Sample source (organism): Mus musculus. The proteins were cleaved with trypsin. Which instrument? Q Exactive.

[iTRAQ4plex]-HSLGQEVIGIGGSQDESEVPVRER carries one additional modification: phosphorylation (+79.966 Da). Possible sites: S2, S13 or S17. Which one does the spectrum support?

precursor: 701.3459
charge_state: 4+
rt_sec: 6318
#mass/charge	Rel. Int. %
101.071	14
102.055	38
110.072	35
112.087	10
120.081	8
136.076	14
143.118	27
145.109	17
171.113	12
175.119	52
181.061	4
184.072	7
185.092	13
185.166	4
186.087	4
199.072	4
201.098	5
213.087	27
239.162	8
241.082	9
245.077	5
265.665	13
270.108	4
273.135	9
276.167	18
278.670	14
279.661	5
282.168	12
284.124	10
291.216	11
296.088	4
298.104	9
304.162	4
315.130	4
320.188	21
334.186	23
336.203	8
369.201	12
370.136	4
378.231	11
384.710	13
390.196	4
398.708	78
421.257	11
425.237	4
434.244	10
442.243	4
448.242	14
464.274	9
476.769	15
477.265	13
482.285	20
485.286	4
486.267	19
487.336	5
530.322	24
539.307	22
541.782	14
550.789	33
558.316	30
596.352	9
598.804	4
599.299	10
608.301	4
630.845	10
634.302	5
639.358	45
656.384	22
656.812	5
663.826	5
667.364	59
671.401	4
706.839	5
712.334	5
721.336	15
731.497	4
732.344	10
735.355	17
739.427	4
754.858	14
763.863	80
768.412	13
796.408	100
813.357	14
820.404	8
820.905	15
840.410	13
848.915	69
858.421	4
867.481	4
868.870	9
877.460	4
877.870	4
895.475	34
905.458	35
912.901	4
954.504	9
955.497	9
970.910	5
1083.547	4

Answer: S13 ([iTRAQ4plex]-HSLGQEVIGIGGS[Phospho]QDESEVPVRER). y8++ at 486.267, y9++ at 550.789 and y10++ at 608.301: consistent with S13, not with S17. The ions b6++ at 398.708, b5+ at 667.364 and b6+ at 796.408 fit S13 and not S2.

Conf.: 90%
Not ruled out: [iTRAQ4plex]-HSLGQEVIGIGGSQDES[Phospho]EVPVRER (prob. 10%)
Peak identities (first sequence): [(796.408, "b6+"), (763.863, "y14-H3PO4++"), (398.708, "b6++"), (848.915, "y16-H3PO4++"), (667.364, "b5+"), (175.119, "y1+"), (639.358, "y5-NH3+"), (102.055, "immonium E"), (905.458, "y17-H3PO4++"), (110.072, "immonium H"), (895.475, "b7+"), (550.789, "y9++"), (143.118, "int. LG-CO"), (334.186, "b5++"), (656.384, "y5+"), (539.307, "b4+"), (482.285, "b3+"), (486.267, "y8++"), (145.109, "tag ion"), (735.355, "y13-H3PO4++"), (820.905, "y15-H3PO4++ iso1"), (448.242, "b7++"), (101.071, "immonium Q"), (541.782, "y9-H2O++"), (477.265, "y8-H2O++"), (768.412, "a6+"), (282.168, "b1+"), (171.113, "int. LG"), (369.201, "b2+"), (378.231, "y6++"), (112.087, "immonium R-NH3"), (599.299, "y10-H2O++"), (464.274, "b3-H2O+"), (954.504, "y8-NH3+"), (820.404, "y15-H3PO4++"), (245.077, "int. DE"), (706.839, "y12-H3PO4++"), (608.301, "y10++"), (425.237, "int. EVPV"), (315.130, "int. GQE"), (1083.547, "y9-NH3+"), (877.460, "b7-H2O+"), (186.087, "int. GQ"), (390.196, "b6-NH3++"), (867.481, "a7+"), (304.162, "y2+")]